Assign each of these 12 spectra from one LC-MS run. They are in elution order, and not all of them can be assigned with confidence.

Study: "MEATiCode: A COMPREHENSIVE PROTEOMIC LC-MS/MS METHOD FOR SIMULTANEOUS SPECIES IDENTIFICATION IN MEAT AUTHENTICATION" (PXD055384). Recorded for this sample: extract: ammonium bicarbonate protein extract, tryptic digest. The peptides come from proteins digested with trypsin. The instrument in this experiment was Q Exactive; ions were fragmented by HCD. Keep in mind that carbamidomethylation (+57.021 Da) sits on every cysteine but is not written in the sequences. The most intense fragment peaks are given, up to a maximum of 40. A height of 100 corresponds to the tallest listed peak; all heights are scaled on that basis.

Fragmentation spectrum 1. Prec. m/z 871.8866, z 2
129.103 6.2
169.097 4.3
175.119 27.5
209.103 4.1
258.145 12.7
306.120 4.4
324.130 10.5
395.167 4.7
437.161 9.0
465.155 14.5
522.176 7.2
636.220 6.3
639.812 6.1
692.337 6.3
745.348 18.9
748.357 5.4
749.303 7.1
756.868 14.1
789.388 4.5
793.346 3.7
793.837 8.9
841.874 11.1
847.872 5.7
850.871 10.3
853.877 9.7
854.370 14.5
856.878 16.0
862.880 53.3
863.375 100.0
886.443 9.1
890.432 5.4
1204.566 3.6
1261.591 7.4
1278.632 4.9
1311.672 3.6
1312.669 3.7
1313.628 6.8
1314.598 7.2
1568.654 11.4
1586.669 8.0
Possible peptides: unidentified

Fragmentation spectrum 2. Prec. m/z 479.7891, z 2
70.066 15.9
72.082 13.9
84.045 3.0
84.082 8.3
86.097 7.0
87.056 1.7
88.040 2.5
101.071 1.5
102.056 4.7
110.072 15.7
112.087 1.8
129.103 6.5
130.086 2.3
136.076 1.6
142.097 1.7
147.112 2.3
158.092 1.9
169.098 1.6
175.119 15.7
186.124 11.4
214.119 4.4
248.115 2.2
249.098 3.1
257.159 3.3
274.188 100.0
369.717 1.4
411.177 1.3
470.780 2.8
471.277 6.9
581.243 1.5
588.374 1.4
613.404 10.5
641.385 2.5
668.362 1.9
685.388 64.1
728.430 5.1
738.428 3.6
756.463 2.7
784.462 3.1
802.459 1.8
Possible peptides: unknown

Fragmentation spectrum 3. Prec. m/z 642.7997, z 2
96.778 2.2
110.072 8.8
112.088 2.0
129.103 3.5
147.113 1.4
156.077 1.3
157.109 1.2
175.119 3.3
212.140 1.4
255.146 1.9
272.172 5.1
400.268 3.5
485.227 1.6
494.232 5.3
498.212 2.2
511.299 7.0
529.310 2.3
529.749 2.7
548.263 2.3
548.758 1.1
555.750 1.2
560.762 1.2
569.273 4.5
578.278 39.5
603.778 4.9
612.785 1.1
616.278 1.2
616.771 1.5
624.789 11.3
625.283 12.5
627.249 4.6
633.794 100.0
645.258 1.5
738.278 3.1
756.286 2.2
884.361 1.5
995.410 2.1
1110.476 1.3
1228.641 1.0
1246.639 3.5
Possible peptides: no confident match

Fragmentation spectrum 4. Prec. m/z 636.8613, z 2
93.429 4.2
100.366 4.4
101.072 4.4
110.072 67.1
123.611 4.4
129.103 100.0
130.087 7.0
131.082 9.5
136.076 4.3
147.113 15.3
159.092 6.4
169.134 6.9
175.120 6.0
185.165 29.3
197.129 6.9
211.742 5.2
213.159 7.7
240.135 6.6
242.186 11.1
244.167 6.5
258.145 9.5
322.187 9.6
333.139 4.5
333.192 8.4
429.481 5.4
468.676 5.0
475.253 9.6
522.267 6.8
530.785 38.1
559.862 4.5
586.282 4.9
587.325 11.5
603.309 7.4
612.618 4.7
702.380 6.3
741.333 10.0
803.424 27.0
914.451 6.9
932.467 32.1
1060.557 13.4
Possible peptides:
1. VLKETVQAQEK [99%]
Annotated peaks:
93.429 4.2 = n/a
100.366 4.4 = n/a
101.072 4.4 = imm. Q
110.072 67.1 = n/a
123.611 4.4 = n/a
129.103 100.0 = y1-H2O
130.087 7.0 = y1-NH3
131.082 9.5 = n/a
136.076 4.3 = n/a
147.113 15.3 = y1
159.092 6.4 = n/a
169.134 6.9 = n/a
175.120 6.0 = n/a
185.165 29.3 = a2
197.129 6.9 = n/a
211.742 5.2 = n/a
213.159 7.7 = b2
240.135 6.6 = n/a
242.186 11.1 = internal LK
244.167 6.5 = n/a
258.145 9.5 = y2-H2O
322.187 9.6 = n/a
333.139 4.5 = n/a
333.192 8.4 = n/a
429.481 5.4 = n/a
468.676 5.0 = n/a
475.253 9.6 = y4
522.267 6.8 = y9-NH3++
530.785 38.1 = y9++
559.862 4.5 = n/a
586.282 4.9 = y5-NH3
587.325 11.5 = y10++
603.309 7.4 = y5
612.618 4.7 = n/a
702.380 6.3 = y6
741.333 10.0 = n/a
803.424 27.0 = y7
914.451 6.9 = y8-H2O
932.467 32.1 = y8
1060.557 13.4 = y9

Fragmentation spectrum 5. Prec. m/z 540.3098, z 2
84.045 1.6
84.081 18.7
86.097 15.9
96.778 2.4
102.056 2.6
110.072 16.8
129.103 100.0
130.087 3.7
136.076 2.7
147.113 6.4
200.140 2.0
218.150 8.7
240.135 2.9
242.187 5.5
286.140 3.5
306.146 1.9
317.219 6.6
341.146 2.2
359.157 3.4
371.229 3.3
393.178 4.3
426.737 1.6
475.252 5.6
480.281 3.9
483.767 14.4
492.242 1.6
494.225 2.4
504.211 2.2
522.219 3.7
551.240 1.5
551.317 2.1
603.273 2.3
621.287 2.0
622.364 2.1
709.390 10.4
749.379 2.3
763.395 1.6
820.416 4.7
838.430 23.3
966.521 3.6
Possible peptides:
1. IKESAAYVAK [99%]
Annotated peaks:
84.045 1.6 = imm. E-H2O
84.081 18.7 = imm. K-NH3
86.097 15.9 = imm. L/I
96.778 2.4 = n/a
102.056 2.6 = imm. E
110.072 16.8 = n/a
129.103 100.0 = y1-H2O
130.087 3.7 = y1-NH3
136.076 2.7 = imm. Y
147.113 6.4 = y1
200.140 2.0 = y2-H2O
218.150 8.7 = y2
240.135 2.9 = n/a
242.187 5.5 = b2
286.140 3.5 = n/a
306.146 1.9 = internal AAY
317.219 6.6 = y3
341.146 2.2 = n/a
359.157 3.4 = internal ESAA
371.229 3.3 = b3
393.178 4.3 = internal SAAY
426.737 1.6 = n/a
475.252 5.6 = y9-NH3++
480.281 3.9 = y4
483.767 14.4 = y9++
492.242 1.6 = n/a
494.225 2.4 = n/a
504.211 2.2 = n/a
522.219 3.7 = n/a
551.240 1.5 = n/a
551.317 2.1 = y5
603.273 2.3 = n/a
621.287 2.0 = n/a
622.364 2.1 = y6
709.390 10.4 = y7
749.379 2.3 = n/a
763.395 1.6 = b7
820.416 4.7 = y8-H2O
838.430 23.3 = y8
966.521 3.6 = y9

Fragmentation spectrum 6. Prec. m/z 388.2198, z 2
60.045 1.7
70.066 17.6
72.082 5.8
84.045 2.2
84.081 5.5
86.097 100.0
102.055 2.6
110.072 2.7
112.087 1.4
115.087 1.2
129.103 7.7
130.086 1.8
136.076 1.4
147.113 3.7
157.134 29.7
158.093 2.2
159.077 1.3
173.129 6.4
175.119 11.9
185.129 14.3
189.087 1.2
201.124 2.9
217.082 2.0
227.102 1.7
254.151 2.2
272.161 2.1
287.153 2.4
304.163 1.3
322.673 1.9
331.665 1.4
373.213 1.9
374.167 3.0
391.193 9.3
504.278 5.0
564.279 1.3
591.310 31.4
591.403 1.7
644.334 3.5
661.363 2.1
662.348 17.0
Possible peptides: none found

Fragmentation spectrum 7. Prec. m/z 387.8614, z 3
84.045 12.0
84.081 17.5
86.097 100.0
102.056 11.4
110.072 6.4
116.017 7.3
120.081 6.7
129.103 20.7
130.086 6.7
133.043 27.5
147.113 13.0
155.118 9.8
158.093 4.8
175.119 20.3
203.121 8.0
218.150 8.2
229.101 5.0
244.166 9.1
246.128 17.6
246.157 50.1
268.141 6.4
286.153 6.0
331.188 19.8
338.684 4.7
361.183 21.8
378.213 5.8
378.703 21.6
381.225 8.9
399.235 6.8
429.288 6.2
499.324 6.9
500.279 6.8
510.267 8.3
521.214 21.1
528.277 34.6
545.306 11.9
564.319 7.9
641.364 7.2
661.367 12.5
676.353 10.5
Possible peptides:
1. ERLELCDAR [99%]
Annotated peaks:
84.045 12.0 = imm. E-H2O
84.081 17.5 = n/a
86.097 100.0 = imm. L/I
102.056 11.4 = a1
110.072 6.4 = n/a
116.017 7.3 = n/a
120.081 6.7 = n/a
129.103 20.7 = n/a
130.086 6.7 = n/a
133.043 27.5 = imm. C(cam)
147.113 13.0 = n/a
155.118 9.8 = n/a
158.093 4.8 = y1-NH3
175.119 20.3 = y1
203.121 8.0 = n/a
218.150 8.2 = n/a
229.101 5.0 = n/a
244.166 9.1 = n/a
246.128 17.6 = n/a
246.157 50.1 = y2
268.141 6.4 = b2-H2O
286.153 6.0 = b2
331.188 19.8 = n/a
338.684 4.7 = n/a
361.183 21.8 = y3
378.213 5.8 = n/a
378.703 21.6 = n/a
381.225 8.9 = b3-H2O
399.235 6.8 = b3
429.288 6.2 = n/a
499.324 6.9 = n/a
500.279 6.8 = a4
510.267 8.3 = b4-H2O
521.214 21.1 = y4
528.277 34.6 = b4
545.306 11.9 = n/a
564.319 7.9 = n/a
641.364 7.2 = b5
661.367 12.5 = n/a
676.353 10.5 = n/a

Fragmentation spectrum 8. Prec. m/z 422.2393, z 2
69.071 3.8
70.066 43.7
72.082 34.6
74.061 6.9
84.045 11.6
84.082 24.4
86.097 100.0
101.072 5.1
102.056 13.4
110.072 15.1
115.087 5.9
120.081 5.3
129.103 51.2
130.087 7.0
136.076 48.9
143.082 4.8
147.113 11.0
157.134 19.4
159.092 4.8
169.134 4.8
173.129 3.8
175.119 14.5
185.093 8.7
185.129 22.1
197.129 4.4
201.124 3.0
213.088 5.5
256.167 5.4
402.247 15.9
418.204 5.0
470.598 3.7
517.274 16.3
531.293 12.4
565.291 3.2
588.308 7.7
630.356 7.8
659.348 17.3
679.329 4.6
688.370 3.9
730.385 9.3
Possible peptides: unassigned

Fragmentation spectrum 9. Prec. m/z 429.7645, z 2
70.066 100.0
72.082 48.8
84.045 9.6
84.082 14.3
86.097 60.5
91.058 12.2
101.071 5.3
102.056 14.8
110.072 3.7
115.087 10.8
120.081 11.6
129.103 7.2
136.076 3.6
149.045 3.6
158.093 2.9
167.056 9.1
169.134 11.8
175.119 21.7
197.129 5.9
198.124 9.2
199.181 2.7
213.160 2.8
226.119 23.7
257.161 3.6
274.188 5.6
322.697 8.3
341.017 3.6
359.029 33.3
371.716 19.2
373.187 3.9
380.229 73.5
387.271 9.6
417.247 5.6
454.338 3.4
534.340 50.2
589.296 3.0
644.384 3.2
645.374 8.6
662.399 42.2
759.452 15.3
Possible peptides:
1. VPQFLVR [95%]
Annotated peaks:
70.066 100.0 = imm. P
72.082 48.8 = imm. V
84.045 9.6 = imm. Q-NH3
84.082 14.3 = n/a
86.097 60.5 = imm. L/I
91.058 12.2 = n/a
101.071 5.3 = imm. Q
102.056 14.8 = n/a
110.072 3.7 = n/a
115.087 10.8 = n/a
120.081 11.6 = imm. F
129.103 7.2 = n/a
136.076 3.6 = n/a
149.045 3.6 = n/a
158.093 2.9 = y1-NH3
167.056 9.1 = n/a
169.134 11.8 = a2
175.119 21.7 = y1
197.129 5.9 = b2
198.124 9.2 = internal PQ-CO
199.181 2.7 = n/a
213.160 2.8 = internal LV
226.119 23.7 = internal PQ
257.161 3.6 = y2-NH3
274.188 5.6 = y2
322.697 8.3 = n/a
341.017 3.6 = n/a
359.029 33.3 = n/a
371.716 19.2 = y6-NH3++
373.187 3.9 = internal PQF
380.229 73.5 = y6++
387.271 9.6 = y3
417.247 5.6 = n/a
454.338 3.4 = n/a
534.340 50.2 = y4
589.296 3.0 = n/a
644.384 3.2 = n/a
645.374 8.6 = y5-NH3
662.399 42.2 = y5
759.452 15.3 = y6

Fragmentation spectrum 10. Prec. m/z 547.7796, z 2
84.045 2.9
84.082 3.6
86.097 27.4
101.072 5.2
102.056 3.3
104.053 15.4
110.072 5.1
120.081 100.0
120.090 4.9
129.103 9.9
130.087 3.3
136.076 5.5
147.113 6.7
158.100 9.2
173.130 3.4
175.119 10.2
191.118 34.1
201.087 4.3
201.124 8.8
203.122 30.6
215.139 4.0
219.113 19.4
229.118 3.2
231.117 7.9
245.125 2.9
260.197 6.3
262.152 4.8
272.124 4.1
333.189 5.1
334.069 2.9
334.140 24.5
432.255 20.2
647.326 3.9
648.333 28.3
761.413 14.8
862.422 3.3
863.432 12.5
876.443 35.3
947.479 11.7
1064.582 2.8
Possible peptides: unassigned

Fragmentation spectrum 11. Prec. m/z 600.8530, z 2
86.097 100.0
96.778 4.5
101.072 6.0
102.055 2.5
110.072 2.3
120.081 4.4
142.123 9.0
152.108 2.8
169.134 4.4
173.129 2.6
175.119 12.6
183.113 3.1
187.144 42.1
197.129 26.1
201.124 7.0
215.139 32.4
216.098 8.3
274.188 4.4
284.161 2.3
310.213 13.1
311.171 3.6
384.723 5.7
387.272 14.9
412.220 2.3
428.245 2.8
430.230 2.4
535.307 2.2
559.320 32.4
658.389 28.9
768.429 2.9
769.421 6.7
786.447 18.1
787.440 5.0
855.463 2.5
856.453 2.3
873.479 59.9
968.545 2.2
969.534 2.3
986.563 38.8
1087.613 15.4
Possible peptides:
1. ITLSQVGDIVR [90%]
2. ITLSQVGDVLR [5%]
Annotated peaks (top candidate):
86.097 100.0 = imm. L/I
96.778 4.5 = n/a
101.072 6.0 = imm. Q
102.055 2.5 = n/a
110.072 2.3 = n/a
120.081 4.4 = n/a
142.123 9.0 = n/a
152.108 2.8 = n/a
169.134 4.4 = n/a
173.129 2.6 = internal LS-CO
175.119 12.6 = y1
183.113 3.1 = internal LS-H2O
187.144 42.1 = a2
197.129 26.1 = b2-H2O
201.124 7.0 = internal LS
215.139 32.4 = b2
216.098 8.3 = internal SQ
274.188 4.4 = y2
284.161 2.3 = n/a
310.213 13.1 = b3-H2O
311.171 3.6 = n/a
384.723 5.7 = y7-H2O++
387.272 14.9 = y3
412.220 2.3 = n/a
428.245 2.8 = n/a
430.230 2.4 = internal TLSQ
535.307 2.2 = y10-H2O++
559.320 32.4 = y5
658.389 28.9 = y6
768.429 2.9 = n/a
769.421 6.7 = y7-NH3
786.447 18.1 = y7
787.440 5.0 = n/a
855.463 2.5 = y8-H2O
856.453 2.3 = y8-NH3
873.479 59.9 = y8
968.545 2.2 = y9-H2O
969.534 2.3 = y9-NH3
986.563 38.8 = y9
1087.613 15.4 = y10

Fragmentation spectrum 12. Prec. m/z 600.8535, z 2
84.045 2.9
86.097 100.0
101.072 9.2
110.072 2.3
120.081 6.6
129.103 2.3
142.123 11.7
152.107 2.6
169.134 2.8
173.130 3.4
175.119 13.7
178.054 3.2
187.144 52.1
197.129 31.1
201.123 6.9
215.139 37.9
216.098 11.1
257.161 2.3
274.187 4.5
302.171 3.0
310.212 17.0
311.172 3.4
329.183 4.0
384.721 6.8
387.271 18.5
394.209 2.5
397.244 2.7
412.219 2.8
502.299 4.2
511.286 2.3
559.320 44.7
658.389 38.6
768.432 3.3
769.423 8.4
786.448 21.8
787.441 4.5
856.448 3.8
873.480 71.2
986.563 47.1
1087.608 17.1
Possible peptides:
1. ITLSQVGDIVR [98%]
Annotated peaks:
84.045 2.9 = imm. Q-NH3
86.097 100.0 = imm. L/I
101.072 9.2 = imm. Q
110.072 2.3 = n/a
120.081 6.6 = n/a
129.103 2.3 = n/a
142.123 11.7 = n/a
152.107 2.6 = n/a
169.134 2.8 = n/a
173.130 3.4 = internal LS-CO
175.119 13.7 = y1
178.054 3.2 = n/a
187.144 52.1 = a2
197.129 31.1 = b2-H2O
201.123 6.9 = internal LS
215.139 37.9 = b2
216.098 11.1 = internal SQ
257.161 2.3 = y2-NH3
274.187 4.5 = y2
302.171 3.0 = internal TLS
310.212 17.0 = b3-H2O
311.172 3.4 = internal LSQ-H2O
329.183 4.0 = internal LSQ
384.721 6.8 = y7-H2O++
387.271 18.5 = y3
394.209 2.5 = n/a
397.244 2.7 = b4-H2O
412.219 2.8 = n/a
502.299 4.2 = y4
511.286 2.3 = n/a
559.320 44.7 = y5
658.389 38.6 = y6
768.432 3.3 = y7-H2O
769.423 8.4 = y7-NH3
786.448 21.8 = y7
787.441 4.5 = n/a
856.448 3.8 = y8-NH3
873.480 71.2 = y8
986.563 47.1 = y9
1087.608 17.1 = y10